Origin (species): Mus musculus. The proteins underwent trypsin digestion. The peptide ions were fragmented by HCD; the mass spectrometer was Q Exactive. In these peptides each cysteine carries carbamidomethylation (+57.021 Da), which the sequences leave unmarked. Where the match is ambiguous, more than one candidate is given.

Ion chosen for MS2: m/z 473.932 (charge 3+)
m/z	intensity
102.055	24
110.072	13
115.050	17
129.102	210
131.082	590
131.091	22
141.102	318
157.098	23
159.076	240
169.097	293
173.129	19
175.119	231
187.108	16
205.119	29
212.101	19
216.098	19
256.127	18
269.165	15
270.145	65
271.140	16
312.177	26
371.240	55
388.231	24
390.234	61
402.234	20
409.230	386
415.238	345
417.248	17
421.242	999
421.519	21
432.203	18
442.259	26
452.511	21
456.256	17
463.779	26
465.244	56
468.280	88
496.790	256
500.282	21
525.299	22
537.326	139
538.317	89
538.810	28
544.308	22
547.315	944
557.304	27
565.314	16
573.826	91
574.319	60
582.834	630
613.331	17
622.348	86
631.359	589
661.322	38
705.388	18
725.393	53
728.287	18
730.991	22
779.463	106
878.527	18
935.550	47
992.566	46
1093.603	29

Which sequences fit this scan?
SAPATGGVK(+114.04)KPHR
How sure: almost certain

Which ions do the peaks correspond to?
175.119: y1+, 312.177: y2+, 409.230: y3+, 205.119: y3++, 537.326: y4+, 269.165: y4++, 779.463: y5+, 390.234: y5++, 878.527: y6+, 935.550: y7+, 468.280: y7++, 992.566: y8+, 496.790: y8++, 547.315: y9++, 582.834: y10++, 631.359: y11++, 421.242: y11+++, 159.076: b2+, 256.127: b3+, 573.826: y10-H2O++, 574.319: y10-NH3++, 622.348: y11-H2O++, 131.082: a2+, 115.050: int(GG), 129.102: int(GV-CO), 141.102: int(AP-CO), 157.098: int(GV), 169.097: int(AP), 216.098: int(TGG), 270.145: int(PAT), 371.240: int(K(+114.04)K), 456.256: int(GGVK(+114.04)), 110.072: imm H